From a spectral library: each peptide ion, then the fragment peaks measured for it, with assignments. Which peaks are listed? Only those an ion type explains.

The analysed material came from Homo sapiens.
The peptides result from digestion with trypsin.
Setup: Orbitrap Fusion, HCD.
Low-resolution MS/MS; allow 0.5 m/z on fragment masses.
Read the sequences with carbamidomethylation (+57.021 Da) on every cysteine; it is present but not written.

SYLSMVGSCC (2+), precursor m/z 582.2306
136.07, 69 Imm-Y; 179.08, 78 y1; 223.06, 75 a2; 251.11, 52 b2; 339.11, 100 y2
364.18, 32 b3; 426.19, 29 y3; 433.14, 44 b4-H2O; 451.26, 24 b4; 483.09, 41 y4
How sure: 99%